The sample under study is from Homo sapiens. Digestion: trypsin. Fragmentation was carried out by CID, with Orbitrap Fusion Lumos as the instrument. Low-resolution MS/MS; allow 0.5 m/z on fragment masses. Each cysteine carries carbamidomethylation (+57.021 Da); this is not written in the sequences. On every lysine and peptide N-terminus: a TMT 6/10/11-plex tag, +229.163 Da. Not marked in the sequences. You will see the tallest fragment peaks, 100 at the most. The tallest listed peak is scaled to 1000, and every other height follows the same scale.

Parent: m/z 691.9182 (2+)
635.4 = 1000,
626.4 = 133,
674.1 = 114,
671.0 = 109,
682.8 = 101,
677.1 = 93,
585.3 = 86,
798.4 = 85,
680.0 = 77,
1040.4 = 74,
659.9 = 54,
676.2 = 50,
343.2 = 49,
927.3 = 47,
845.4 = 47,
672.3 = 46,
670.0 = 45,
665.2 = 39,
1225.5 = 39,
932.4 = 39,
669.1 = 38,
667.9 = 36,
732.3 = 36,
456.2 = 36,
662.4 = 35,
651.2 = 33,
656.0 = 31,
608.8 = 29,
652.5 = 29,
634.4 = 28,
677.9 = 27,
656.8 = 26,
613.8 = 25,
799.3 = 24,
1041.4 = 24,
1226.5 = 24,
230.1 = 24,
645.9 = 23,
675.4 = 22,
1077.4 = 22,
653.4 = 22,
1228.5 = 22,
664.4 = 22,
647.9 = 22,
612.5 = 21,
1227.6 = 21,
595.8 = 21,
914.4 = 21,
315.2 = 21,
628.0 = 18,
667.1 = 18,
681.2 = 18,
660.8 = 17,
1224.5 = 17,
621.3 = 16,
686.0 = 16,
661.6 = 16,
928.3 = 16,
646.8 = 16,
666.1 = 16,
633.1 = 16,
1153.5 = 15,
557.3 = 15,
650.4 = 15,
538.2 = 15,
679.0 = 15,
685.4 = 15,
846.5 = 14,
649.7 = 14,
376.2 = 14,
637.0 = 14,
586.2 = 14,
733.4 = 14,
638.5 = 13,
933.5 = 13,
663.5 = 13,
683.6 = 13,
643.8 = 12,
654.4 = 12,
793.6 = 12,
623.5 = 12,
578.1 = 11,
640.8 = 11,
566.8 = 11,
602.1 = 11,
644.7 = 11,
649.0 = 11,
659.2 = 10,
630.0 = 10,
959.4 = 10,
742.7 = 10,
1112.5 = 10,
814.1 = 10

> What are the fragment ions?
y(5) (651.2) | y(6) +F (798.4) | y(7) +E (927.3) | y(8) +L (1040.4) | b(1) +L (343.2) | b(2) +L (456.2) | b(3) +E (585.3) | b(4) +F (732.3) | b(5) +L (845.4) | b(6) +S (932.4) | b(8)^2+ +YR (626.4) | b(6)-18 (914.4) | a(1) (315.2) | parent-18^2+ (682.8) | b(3) M+1 (586.2) | b(4) M+1 (733.4) | y(6) M+1 (799.3) | b(5) M+1 (846.5) | y(7) M+1 (928.3) | b(6) M+1 (933.5) | y(8) M+1 (1041.4)

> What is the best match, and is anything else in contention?
LLEFLSYRI (very high)

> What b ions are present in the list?
b1, b2, b3, b4, b5, b6 and b8.

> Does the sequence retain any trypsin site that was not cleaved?
The sequence shows 1: after R8.

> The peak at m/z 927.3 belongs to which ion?
The signal at m/z 927.3 is annotated y(7): the last 7 residues (EFLSYRI), charge 1+.